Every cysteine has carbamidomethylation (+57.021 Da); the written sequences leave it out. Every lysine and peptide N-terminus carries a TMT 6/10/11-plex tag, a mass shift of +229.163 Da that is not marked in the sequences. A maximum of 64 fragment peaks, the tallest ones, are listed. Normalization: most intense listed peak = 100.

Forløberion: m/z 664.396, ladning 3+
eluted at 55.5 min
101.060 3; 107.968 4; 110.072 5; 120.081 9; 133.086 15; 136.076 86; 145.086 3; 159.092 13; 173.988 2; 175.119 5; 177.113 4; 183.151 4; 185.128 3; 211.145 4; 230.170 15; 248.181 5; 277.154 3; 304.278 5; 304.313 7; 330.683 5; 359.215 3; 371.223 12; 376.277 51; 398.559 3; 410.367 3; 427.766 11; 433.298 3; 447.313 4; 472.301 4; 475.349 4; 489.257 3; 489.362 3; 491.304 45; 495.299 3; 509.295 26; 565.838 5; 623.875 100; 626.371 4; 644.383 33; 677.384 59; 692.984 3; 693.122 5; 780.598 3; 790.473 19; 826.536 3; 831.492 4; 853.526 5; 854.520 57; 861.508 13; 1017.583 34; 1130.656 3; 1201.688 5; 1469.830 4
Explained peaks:
* 376.277 = y1 +K
* 491.304 = y2 +D
* 677.384 = y3 +W
* 790.473 = y4 +L
* 861.508 = y5 +A
* 359.215 = b1 +E
* 472.301 = b2 +I
* 644.383 = b4 +TA
* 854.520 = b6 +PL
* 1017.583 = b7 +Y
* 1130.656 = b8 +L
* 330.683 = y3-NH3^2
* 626.371 = b4-H2O
* 183.151 = internal-PL-CO
* 185.128 = internal-LA
* 211.145 = internal-PL
* 277.154 = internal-LY
* 136.076 = immonium Y
* 159.092 = immonium W
* 230.170 = cleaved tag
Top candidate: EITAPLYLALWDK
Match probability: 0.99
Elemental formula: C90[13C]8H153N17[15N]2O24; Matched intensity: 62%; Bonds covered: 10 of 12; Precursor neutral mass: 1990.166 Da

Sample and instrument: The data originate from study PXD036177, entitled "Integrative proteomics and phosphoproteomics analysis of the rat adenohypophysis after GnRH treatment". The sample material stems from Rattus norvegicus. The sample was digested using trypsin. Run on Q Exactive HF, fragmented with HCD.